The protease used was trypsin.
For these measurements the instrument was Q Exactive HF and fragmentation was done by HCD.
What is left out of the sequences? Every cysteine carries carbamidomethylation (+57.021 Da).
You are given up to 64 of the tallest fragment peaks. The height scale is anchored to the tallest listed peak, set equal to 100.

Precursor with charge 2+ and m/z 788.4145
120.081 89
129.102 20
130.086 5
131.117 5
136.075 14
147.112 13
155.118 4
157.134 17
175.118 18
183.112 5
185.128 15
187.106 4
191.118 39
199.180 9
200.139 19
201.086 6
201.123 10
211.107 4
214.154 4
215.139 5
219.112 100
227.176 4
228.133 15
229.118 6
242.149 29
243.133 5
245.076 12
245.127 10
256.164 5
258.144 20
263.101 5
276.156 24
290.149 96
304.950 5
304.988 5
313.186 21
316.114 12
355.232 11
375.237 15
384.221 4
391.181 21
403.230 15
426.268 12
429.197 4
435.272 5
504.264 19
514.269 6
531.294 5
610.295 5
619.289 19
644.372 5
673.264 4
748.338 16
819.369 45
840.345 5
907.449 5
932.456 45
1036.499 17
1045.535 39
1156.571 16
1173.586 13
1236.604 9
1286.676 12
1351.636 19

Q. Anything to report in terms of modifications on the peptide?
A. No, none.

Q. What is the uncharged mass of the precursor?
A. 1574.814 Da, from (m/z − 1.00728) × 2.

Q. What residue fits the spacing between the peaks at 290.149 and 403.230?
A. The observed gap, 113.081, agrees with the residue mass of leucine or isoleucine (L/I), 113.084.

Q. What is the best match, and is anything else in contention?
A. FAALQLIAEDLDEK
Est. probability: 0.99

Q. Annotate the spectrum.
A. 120.081 imm. F, 129.102 y_1-H2O, 130.086 y_1-NH3, 147.112 y_1, 157.134 AL-CO internal, 185.128 AL internal, 191.118 a_2, 199.180 LI-CO internal, 201.086 AE internal, 201.123 DL-CO internal, 214.154 LQ-CO internal, 219.112 b_2, 227.176 LI internal, 229.118 DL internal, 242.149 LQ internal, 245.076 ED internal, 256.164 AAL internal, 258.144 y_2-H2O, 276.156 y_2, 290.149 b_3, 313.186 ALQ internal, 316.114 AED internal, 355.232 LQL internal, 375.237 a_4, 384.221 AALQ internal, 391.181 y_3, 403.230 b_4, 426.268 ALQL internal, 429.197 IAED internal, 504.264 y_4, 514.269 b_5-NH3, 531.294 b_5, 619.289 y_5, 644.372 b_6, 748.338 y_6, 819.369 y_7, 932.456 y_8, 1045.535 y_9, 1156.571 y_10-NH3, 1173.586 y_10, 1286.676 y_11

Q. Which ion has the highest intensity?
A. m/z 219.112 = b_2; the first 2 residues (FA), charge 1+.

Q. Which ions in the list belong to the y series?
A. y1, y2, y3, y4, y5, y6, y7, y8, y9, y10 and y11.